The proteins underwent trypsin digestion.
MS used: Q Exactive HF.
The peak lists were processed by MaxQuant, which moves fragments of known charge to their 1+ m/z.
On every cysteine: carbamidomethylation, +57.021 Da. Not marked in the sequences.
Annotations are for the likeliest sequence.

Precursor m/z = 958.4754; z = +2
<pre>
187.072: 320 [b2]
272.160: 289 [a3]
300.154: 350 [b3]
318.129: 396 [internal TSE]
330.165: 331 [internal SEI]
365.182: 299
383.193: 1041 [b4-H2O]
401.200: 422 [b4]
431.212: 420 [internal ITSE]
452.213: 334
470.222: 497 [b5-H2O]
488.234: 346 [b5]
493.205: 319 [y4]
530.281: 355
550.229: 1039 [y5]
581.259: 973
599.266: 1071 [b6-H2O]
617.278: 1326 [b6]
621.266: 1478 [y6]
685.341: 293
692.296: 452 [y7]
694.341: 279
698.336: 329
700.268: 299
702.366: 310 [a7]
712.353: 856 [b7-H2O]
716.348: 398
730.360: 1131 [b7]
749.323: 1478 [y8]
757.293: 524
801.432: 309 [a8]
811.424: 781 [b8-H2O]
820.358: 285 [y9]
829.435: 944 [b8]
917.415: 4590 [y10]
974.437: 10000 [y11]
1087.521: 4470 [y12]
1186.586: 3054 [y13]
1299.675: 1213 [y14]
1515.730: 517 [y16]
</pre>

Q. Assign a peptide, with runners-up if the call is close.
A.
1. EGITSEIVLGPAGAAGCDAK, near certain

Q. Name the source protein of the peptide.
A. Peptide hydrolase (BJF96_g5059, A0AA44WLW6), residues 123 to 142 (shared; other genes: 1).